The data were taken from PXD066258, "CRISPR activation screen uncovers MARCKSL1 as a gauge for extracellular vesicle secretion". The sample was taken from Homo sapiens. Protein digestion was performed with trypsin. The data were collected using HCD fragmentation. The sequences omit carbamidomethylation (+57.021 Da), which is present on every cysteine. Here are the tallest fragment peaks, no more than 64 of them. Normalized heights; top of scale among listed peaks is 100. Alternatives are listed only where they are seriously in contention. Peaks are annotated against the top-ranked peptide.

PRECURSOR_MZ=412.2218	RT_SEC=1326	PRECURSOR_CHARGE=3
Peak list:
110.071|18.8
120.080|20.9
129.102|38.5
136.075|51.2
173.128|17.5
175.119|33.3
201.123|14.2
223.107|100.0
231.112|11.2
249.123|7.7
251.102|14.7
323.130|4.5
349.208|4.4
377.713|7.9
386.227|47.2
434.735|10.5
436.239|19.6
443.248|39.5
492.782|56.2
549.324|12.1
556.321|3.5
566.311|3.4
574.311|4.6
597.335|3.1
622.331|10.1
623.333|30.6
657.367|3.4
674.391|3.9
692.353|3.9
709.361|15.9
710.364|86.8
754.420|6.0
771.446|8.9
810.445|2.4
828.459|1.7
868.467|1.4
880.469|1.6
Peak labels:
Y immonium	136.08
y1	175.12
a2	223.11
b2	251.10
y6-NH3²⁺	377.71
y6²⁺	386.23
y7-NH3²⁺	434.74
y7²⁺	443.25
y8²⁺	492.78
y4-NH3	556.32
y9²⁺	574.31
int PTELR	597.34
y5-NH3	657.37
y5	674.39
y6-NH3	754.42
y6	771.45
y7-NH3	868.47
Best candidate: SYVNPTELRR (0.99)
Elemental formula: C53H87N17O17
Theoretical neutral mass: 1233.6466 Da
Mass error: -2.4 ppm
Intensity explained: 55%
Bond coverage: 6 of 9
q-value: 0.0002
Taxon: Homo sapiens
Observed mass: 1233.644 Da
Order taken from the database: T6-R9